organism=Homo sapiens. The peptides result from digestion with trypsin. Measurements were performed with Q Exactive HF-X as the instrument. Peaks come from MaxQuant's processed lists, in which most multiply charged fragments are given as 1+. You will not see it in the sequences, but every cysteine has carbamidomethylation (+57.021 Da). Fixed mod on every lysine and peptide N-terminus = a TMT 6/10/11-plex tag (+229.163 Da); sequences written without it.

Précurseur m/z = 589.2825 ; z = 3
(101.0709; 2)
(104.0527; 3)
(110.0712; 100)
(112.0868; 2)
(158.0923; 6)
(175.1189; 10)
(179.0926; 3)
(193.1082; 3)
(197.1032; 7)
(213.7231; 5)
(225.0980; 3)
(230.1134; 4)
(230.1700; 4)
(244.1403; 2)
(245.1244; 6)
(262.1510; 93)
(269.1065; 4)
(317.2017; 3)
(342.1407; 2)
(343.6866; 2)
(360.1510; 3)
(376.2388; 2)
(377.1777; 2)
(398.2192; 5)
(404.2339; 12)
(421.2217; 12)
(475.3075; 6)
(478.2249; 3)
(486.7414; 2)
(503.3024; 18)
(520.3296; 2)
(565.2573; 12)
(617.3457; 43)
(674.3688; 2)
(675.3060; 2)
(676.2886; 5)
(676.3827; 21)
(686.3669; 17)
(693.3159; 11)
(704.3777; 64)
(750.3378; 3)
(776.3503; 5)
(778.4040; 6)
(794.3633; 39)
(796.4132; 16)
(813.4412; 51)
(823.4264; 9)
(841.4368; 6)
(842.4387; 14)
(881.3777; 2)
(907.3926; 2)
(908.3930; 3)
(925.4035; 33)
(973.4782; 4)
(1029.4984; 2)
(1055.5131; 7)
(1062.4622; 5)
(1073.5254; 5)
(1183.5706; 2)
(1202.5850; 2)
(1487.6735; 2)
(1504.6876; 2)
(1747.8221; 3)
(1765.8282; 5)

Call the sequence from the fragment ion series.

Precursor neutral mass is 1764.826 Da (m/z 589.2825, charge state 3+).

Reading from the C-terminal end, the y series starts at water plus a proton (19.018):
y1 175.1189: +156.1011 = R
y2 262.1510: +87.0321 = S
y3 377.1777: +115.0267 = D
y4 478.2249: +101.0472 = T
y5 565.2573: +87.0324 = S
y6 693.3159: +128.0586 = Q
y7 794.3633: +101.0474 = T
y8 925.4035: +131.0402 = M
y9 1062.4622: +137.0587 = H
Beyond the last y ion, up to the whole peptide (MH+): 703.37 = an unresolved gap

From the N-terminus, the b series, with one proton (1.007) as its origin:
b1 317.2017: +316.1944 = S with the terminal +229.16
b2 404.2339: +87.0322 = S
b3 503.3024: +99.0685 = V
b4 617.3457: +114.0433 = N
b5 704.3777: +87.0320 = S
b6 841.4368: +137.0591 = H
b8 1073.5254: +232.0886 = maybe M + T; order not shown
b? 1504.6876: +431.1622 = an unresolved gap
Between the last b ion and the whole peptide (MH+ - H2O): 243.13 = maybe R + S; order not shown

Peptide: SSVNSHMTQSTDSR | calculated mass: 1764.826 Da.

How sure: near certain, 99%
Peak identities: 110.0712 imm. H, 262.1510 y2, 704.3777 b5, 813.4412 a6, 617.3457 b4, 794.3633 y7, 925.4035 y8, 676.3827 a5, 503.3024 b3, 686.3669 b5-18, 421.2217 b6^2, 404.2339 b2, 565.2573 y5, 693.3159 y6, 175.1189 y1, 823.4264 b6-18, 1055.5131 b8-18, 197.1032 int. SH-28, 245.1244 y2-17, 475.3075 a3, 158.0923 y1-17, 841.4368 b6, 1062.4622 y9, 676.2886 y6-17, 1765.8282 prec, 1073.5254 b8, 776.3503 y7-18, 230.1700 intact tag, 230.1134 int. TQ, 269.1065 int. HM, 317.2017 b1, 225.0980 int. SH, 104.0527 imm. M, 478.2249 y4, 360.1510 y3-17, 486.7414 b7^2, 112.0868 imm. R-17, 244.1403 y2-18, 1183.5706 b9-18, 907.3926 y8-18, 1504.6876 b12, 101.0709 imm. Q, 675.3060 y6-18, 376.2388 a2, 1487.6735 b12-17, 377.1777 y3